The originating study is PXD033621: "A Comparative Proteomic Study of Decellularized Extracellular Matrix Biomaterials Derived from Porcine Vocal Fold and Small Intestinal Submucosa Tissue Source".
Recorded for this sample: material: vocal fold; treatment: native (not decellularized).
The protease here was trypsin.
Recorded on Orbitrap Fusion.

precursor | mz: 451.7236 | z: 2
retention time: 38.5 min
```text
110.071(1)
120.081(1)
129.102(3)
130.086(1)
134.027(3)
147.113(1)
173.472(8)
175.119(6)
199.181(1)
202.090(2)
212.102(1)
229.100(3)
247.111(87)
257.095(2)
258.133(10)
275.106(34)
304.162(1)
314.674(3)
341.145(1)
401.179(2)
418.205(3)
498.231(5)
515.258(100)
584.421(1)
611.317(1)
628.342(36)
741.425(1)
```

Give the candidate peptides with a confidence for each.
C[Carboxymethyl]IIPNER, probability 99%

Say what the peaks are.
175.119: y1, 304.162: y2, 418.205: y3, 515.258: y4, 258.133: y4(2+), 628.342: y5, 314.674: y5(2+), 741.425: y6, 275.106: b2, 401.179: y3-NH3, 498.231: y4-NH3, 611.317: y5-NH3, 257.095: b2-H2O, 134.027: a1, 247.111: a2, 212.102: int(PN), 341.145: int(PNE)